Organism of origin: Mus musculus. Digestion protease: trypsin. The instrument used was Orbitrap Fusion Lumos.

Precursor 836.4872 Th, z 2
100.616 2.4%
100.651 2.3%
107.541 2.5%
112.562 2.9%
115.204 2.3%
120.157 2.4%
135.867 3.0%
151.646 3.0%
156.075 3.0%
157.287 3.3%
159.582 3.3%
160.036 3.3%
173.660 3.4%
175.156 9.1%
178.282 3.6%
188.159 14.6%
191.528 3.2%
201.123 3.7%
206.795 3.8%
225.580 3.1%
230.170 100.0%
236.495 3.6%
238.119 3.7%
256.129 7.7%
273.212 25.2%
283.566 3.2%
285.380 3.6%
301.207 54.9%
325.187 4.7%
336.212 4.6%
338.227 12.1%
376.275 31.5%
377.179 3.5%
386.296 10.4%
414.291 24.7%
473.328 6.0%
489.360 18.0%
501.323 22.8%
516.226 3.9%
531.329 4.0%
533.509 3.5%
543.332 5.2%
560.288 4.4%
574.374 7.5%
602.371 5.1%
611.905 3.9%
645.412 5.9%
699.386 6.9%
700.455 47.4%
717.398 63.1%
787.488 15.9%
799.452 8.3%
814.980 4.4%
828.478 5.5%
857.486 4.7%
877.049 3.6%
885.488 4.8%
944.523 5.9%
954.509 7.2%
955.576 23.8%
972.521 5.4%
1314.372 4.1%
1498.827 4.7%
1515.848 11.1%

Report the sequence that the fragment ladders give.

Converting the precursor at m/z 836.4872 (2+) to neutral mass gives 1670.960 Da.

The y series is read from the C-terminus and starts from water plus a proton (19.018):
y1 376.275: +357.257 = K(+229.16)
y2 489.360: +113.085 = L/I
y4 700.455: +211.095 = a mass that would fit N + P
y5 787.488: +87.033 = S
y7 955.576: +168.088 = a mass that would fit A + P
From the end of the y ladder to the whole peptide (MH+): 716.39 = a gap that this step does not resolve

In the b series, reading runs from the N-terminus and begins at a proton (1.007):
b1 301.207: +300.200 = A with the terminal +229.16
b2 414.291: +113.084 = L/I
b3 501.323: +87.032 = S
b4 602.371: +101.048 = T
b5 717.398: +115.027 = D
b7 885.488: +168.090 = a mass that would fit A + P
b8 972.521: +87.033 = S

These singly charged ions give only part of the sequence: [+229.1629]-ALSTD[gap 168.090]S[gap 211.095]LK[+229.1629]. L = Leu or Ile.

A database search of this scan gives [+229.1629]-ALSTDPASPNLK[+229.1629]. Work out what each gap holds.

- PA: calculated 168.090, observed 168.090
- PN: calculated 211.096, observed 211.095
Its calculated mass is 1670.961 Da, and the precursor gives 1670.960.

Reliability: secure, 99%
Labelled peaks: 376.275 = y1 | 489.360 = y2 | 700.455 = y4 | 787.488 = y5 | 955.576 = y7 | 301.207 = b1 | 414.291 = b2 | 501.323 = b3 | 602.371 = b4 | 717.398 = b5 | 885.488 = b7 | 972.521 = b8 | 699.386 = b5-18 | 954.509 = b8-18 | 273.212 = a1 | 386.296 = a2 | 473.328 = a3 | 574.374 = a4 | 944.523 = a8 | 201.123 = internal-LS | 238.119 = internal-PAS-18 | 256.129 = internal-PAS | 325.187 = internal-PNL | 230.170 = intact tag